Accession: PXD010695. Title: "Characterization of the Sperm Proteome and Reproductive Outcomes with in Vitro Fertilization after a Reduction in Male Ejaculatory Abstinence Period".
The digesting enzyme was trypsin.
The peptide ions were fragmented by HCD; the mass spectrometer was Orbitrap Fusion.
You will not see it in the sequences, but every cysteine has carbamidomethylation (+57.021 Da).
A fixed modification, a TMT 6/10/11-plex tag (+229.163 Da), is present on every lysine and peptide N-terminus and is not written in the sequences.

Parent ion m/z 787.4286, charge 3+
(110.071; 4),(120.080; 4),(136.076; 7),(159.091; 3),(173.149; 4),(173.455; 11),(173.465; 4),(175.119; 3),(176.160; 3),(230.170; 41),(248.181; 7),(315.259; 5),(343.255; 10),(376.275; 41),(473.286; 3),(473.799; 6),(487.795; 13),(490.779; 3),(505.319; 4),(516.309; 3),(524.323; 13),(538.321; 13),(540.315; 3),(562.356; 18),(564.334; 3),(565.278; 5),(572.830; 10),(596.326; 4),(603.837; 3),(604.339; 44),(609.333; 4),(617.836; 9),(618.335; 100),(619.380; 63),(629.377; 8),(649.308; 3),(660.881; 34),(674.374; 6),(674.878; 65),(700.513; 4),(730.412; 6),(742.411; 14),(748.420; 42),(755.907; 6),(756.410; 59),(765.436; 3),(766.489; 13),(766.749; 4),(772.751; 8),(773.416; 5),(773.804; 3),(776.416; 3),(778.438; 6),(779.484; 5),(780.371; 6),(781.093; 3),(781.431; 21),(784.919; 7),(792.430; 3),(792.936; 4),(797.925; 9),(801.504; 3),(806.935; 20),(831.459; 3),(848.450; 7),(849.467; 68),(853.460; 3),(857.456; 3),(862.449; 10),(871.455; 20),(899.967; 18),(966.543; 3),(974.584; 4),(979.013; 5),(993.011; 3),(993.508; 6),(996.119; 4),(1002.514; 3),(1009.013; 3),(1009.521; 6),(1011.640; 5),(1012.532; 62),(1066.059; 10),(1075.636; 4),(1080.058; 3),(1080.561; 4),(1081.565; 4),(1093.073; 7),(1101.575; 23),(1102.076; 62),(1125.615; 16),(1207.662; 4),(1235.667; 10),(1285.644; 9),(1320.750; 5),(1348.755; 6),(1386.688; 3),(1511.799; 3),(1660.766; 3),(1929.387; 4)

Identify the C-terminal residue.
Lysine, K.

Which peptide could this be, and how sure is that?
LKCNTCIYTEGWK
Certainty: secure

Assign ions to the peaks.
376.275 y1, 562.356 y2, 619.380 y3, 748.420 y4, 849.467 y5, 1012.532 y6, 1125.615 y7, 1285.644 y8, 1386.688 y9, 1660.766 y11, 1009.521 y12++, 343.255 b1, 700.513 b2, 974.584 b4, 487.795 b4++, 1075.636 b5, 538.321 b5++, 1235.667 b6, 618.335 b6++, 1348.755 b7, 674.878 b7++, 1511.799 b8, 756.410 b8++, 806.935 b9++, 871.455 b10++, 899.967 b11++, 993.011 b12++, 730.412 y4-H2O, 831.459 y5-H2O, 609.333 b6-H2O++, 797.925 b9-H2O++, 862.449 b10-H2O++, 315.259 a1, 1320.750 a7, 781.431 p-H2O+++, 136.076 immonium Y, 159.091 immonium W, 230.170 cleaved tag, 993.508 b12++ M+1

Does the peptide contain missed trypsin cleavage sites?
Missed after K2; count 1.

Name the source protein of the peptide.
Prostate and testis expressed protein 4 (PATE4, P0C8F1), residues 23 to 35.

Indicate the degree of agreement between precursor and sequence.
The theoretical value, m/z 787.4285, yields a relative error of +0.1 ppm.